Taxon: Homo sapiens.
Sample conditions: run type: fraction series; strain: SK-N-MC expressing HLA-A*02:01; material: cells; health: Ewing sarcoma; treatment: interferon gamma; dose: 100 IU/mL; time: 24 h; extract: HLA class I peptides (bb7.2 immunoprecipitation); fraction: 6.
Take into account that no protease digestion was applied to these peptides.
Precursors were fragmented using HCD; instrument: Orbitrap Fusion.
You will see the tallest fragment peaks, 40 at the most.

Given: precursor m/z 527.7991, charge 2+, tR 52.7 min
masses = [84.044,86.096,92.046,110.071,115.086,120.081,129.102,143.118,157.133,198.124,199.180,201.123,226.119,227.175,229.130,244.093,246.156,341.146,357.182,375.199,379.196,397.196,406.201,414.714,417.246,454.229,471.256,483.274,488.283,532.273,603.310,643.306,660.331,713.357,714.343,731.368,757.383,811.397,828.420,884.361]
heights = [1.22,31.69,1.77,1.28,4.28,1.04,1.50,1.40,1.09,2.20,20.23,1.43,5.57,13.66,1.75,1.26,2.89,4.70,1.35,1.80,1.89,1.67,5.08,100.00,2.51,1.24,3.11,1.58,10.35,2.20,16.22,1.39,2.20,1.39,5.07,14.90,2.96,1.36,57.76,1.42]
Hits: {"ILPQDLERA": "99%"}
Mods: none | Mass error: +1.7 ppm | Intensity explained: 91% | Bonds covered: 8 of 8 | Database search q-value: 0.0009 | Source protein: Surfeit locus protein 6 (SURF6, O75683) | Residues: 350-358 | Protein's organism: Homo sapiens | Order not fixed by the main ion series: none
Assignments: 414.714 -> y7 2+; 828.420 -> y7; 86.096 -> imm(L/I); 199.180 -> a2; 603.310 -> y5; 731.368 -> y6; 227.175 -> b2; 488.283 -> y4; 226.119 -> PQ internal; 406.201 -> y7-NH3 2+; 714.343 -> y6-NH3; 341.146 -> PQD internal; 471.256 -> y8 2+; 246.156 -> y2; 198.124 -> PQ-CO internal; 375.199 -> y3; 229.130 -> y2-NH3; 483.274 -> b8 2+; 713.357 -> y6-H2O; 811.397 -> y7-NH3; 244.093 -> QD internal; 454.229 -> LPQD internal; 84.044 -> imm(E-H2O)